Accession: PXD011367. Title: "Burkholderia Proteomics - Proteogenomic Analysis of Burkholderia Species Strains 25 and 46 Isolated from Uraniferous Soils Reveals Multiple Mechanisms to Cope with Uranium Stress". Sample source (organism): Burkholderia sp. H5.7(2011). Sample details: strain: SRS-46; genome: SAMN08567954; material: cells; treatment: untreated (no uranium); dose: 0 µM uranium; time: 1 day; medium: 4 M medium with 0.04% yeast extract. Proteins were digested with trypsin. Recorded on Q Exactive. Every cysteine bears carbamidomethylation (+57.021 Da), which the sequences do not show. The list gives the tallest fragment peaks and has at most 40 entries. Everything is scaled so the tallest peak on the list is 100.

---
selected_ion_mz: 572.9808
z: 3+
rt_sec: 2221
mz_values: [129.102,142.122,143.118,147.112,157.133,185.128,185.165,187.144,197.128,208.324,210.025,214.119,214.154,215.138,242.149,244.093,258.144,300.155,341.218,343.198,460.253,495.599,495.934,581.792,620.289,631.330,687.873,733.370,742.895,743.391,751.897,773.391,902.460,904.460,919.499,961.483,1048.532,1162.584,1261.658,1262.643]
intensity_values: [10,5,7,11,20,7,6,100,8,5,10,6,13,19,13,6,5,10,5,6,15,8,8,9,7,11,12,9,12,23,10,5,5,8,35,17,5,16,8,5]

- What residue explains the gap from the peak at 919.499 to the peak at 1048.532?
  Spacing 129.033 -> glutamate (E), residue mass 129.043.

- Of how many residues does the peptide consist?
  It contains 15 residues.

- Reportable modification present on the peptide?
  None.

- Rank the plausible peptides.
  TIQLVNEPGRYGLEK
Estimated confidence: confident

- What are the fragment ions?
  129.102 [y1-H2O]; 147.112 [y1]; 187.144 [a2]; 197.128 [b2-H2O]; 214.119 [internal VN]; 214.154 [internal IQ-CO]; 215.138 [b2]; 242.149 [internal IQ]; 244.093 [internal NE]; 258.144 [y2-H2O]; 300.155 [internal GLE]; 341.218 [internal QLV]; 343.198 [b3]; 460.253 [y8 2+]; 581.792 [y10 2+]; 631.330 [y11 2+]; 687.873 [y12 2+]; 742.895 [y13-H2O 2+]; 743.391 [y13-NH3 2+]; 751.897 [y13 2+]; 902.460 [y8-NH3]; 919.499 [y8]; 1048.532 [y9]; 1162.584 [y10]; 1261.658 [y11]

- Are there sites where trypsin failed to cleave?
  1 missed, following R10.

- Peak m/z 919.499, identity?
  m/z 919.499 = y8; the last 8 residues (PGRYGLEK), charge 1+.

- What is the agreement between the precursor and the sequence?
  Theory gives m/z 572.9808; the error is then 0.0 ppm.

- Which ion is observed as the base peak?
  The peak at m/z 187.144 comes from a2, that is, the first 2 residues (TI), charge 1+, minus CO.